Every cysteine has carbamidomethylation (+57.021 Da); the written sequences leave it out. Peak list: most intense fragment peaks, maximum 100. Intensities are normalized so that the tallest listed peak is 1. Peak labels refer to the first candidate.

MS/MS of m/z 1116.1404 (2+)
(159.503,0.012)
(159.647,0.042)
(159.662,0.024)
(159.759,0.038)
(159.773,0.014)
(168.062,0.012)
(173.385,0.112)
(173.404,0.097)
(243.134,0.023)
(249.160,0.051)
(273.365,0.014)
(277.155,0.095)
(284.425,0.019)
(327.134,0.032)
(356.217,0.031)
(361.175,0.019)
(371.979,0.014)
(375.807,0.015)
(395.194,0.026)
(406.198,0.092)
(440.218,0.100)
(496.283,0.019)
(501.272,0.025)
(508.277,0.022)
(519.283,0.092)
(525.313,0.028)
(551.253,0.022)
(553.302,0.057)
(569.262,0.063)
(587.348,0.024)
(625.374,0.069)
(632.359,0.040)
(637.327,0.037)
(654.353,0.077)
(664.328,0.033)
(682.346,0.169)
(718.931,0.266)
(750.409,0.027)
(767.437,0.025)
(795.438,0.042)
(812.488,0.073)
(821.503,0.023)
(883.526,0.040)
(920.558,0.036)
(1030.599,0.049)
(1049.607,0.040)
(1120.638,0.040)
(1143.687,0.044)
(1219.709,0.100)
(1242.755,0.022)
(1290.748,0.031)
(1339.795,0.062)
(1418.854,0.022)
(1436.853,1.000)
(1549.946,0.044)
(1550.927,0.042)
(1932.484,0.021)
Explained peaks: int. LE (243.13), a2 (249.16), b2 (277.16), int. YY (327.13), int. LEI (356.22), int. YLE (406.20), b3 (440.22), int. YLEI (519.28), b4 (553.30), int. YYLE (569.26), int. PPVLFA (625.37), a5 (654.35), b5-18 (664.33), b5 (682.35), y14^2 (718.93), a6 (767.44), b6 (795.44), y8 (812.49), y9 (883.53), y10 (1030.60), y11 (1143.69), y12 (1242.76), y13 (1339.80), y14-18 (1418.85), y14 (1436.85), y15 (1549.95)
Peptide call: LYYLEIPPVLFAPVVEAVAK (99%)
PTMs: none; Formula: C111H171N21O27; Calculated monoisotopic mass: 2230.2653 Da; Precursor mass error: +0.4 ppm; Intensity explained: 72%; Protein's organism: Ferrimicrobium acidiphilum; Neutral mass: 2230.266 Da

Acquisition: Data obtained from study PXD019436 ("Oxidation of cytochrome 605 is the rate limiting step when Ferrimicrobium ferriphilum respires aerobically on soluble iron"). The sample was taken from Ferrimicrobium acidiphilum DSM 19497. Sample conditions: run type: fraction series; strain: DSM 19497; material: cells; fraction: basic reverse phase fraction 07. The protease here was trypsin. Which instrument and fragmentation? Orbitrap Fusion and HCD.